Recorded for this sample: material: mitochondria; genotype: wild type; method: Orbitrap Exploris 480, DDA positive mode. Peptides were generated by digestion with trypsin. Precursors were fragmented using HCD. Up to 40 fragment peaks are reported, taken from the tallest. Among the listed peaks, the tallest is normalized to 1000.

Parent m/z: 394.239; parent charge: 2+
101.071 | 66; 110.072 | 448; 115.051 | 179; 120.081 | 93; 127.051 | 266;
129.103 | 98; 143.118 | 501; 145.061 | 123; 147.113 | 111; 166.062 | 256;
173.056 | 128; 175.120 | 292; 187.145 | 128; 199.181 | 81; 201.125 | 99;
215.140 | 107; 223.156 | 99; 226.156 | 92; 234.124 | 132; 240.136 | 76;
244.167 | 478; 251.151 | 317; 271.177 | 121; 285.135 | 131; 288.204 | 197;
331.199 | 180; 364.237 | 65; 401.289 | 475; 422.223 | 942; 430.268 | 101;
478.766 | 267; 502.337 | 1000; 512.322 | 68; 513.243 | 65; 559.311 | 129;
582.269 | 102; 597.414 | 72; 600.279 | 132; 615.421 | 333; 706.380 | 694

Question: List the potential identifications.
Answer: GDLTILR (high, 99%)

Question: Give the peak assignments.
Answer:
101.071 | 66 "?"; 110.072 | 448 "?"; 115.051 | 179 "?"; 120.081 | 93 "?"; 127.051 | 266 "?";
129.103 | 98 "?"; 143.118 | 501 "?"; 145.061 | 123 "a2"; 147.113 | 111 "?"; 166.062 | 256 "?";
173.056 | 128 "b2"; 175.120 | 292 "y1"; 187.145 | 128 "?"; 199.181 | 81 "?"; 201.125 | 99 "?";
215.140 | 107 "?"; 223.156 | 99 "?"; 226.156 | 92 "?"; 234.124 | 132 "?"; 240.136 | 76 "?";
244.167 | 478 "?"; 251.151 | 317 "?"; 271.177 | 121 "y2-NH3"; 285.135 | 131 "?"; 288.204 | 197 "y2";
331.199 | 180 "?"; 364.237 | 65 "?"; 401.289 | 475 "y3"; 422.223 | 942 "?"; 430.268 | 101 "?";
478.766 | 267 "?"; 502.337 | 1000 "y4"; 512.322 | 68 "?"; 513.243 | 65 "?"; 559.311 | 129 "?";
582.269 | 102 "?"; 597.414 | 72 "y5-H2O"; 600.279 | 132 "?"; 615.421 | 333 "y5"; 706.380 | 694 "?"

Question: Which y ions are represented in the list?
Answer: y1, y2, y3, y4 and y5.

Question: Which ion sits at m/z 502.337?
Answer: Ion: y4. m/z: 502.337. Corresponds to the last 4 residues (TILR), charge 1+.

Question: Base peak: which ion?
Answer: The signal at m/z 502.337 is annotated y4: the last 4 residues (TILR), charge 1+.

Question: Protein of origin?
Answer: Large ribosomal subunit protein bL21m (MRPL49, P40858), residues 148 to 154.